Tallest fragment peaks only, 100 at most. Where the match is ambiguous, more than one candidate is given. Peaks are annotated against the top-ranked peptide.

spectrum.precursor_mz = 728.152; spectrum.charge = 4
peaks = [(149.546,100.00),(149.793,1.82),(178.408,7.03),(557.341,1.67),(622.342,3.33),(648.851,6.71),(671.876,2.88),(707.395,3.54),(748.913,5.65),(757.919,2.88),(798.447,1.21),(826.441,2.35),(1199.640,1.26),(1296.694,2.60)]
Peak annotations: 557.34 y5, 826.44 y8, 1199.64 y11, 1296.69 y12, 648.85 y12^2, 748.91 y14^2, 622.34 b9^2, 671.88 b10^2, 707.40 b11^2, 757.92 b12^2, 798.45 b13-H2O^2
Possible peptides:
#1 [TMTpro]-RPPFEPGSAVATVPPYLGPDTPALR (probable, 90%)
Matched intensity: 24% | Bonds covered: 8 of 24 | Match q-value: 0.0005 | Source protein: Atrophin-1 (ATN1, P54259) | Residues: 860-884 | Protein's organism: Homo sapiens | Cleavage: one end was not made by the enzyme

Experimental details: Source species: Homo sapiens. Sample details: strain: HCT116; material: cell lysate; extract: soluble fraction after 48-58 °C heat gradient; multiplexed treatments: water control, O-acetyl-ADP-ribose, ADP-ribose, nicotinamide, NAD, AMP (1 mM each). Protein cleavage by trypsin. Instrument = Orbitrap Fusion Lumos; fragmentation = HCD.